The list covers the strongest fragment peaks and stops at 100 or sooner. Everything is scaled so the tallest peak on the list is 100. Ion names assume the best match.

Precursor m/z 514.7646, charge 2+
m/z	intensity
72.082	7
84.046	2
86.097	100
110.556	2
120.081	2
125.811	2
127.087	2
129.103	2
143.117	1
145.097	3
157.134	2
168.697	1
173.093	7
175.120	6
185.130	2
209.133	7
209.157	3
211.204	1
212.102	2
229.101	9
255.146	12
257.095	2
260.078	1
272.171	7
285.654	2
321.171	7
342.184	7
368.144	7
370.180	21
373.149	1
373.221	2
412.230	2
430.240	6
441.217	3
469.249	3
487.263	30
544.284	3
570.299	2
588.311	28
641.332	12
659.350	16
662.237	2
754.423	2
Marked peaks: y1 = 175.120, y2 = 272.171, y3 = 373.221, y4 = 430.240, y5 = 487.263, y6 = 588.311, y7 = 659.350, b2 = 257.095, b3 = 370.180, b4 = 441.217, y2-NH3 = 255.146, y4-H2O = 412.230, y5-H2O = 469.249, y6-H2O = 570.299, y6-H2O 2+ = 285.654, y7-H2O = 641.332, y7-H2O 2+ = 321.171, y8-H2O = 754.423, a2 = 229.101, a3 = 342.184, int. AT-CO = 145.097, int. LA-CO = 157.134, int. AT = 173.093, int. LA = 185.130, immonium L/I = 86.097
Top candidate: C(+39.99)LLATGGTPR
ID confidence: leaning
Next best: -
Measured neutral mass: 1027.515 Da

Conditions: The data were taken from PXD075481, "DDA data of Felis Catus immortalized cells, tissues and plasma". The sample was taken from Felis catus. Sample conditions: material: brain tissue; health: healthy. Peptides were generated by digestion with trypsin. These are HCD spectra acquired on Q Exactive HF.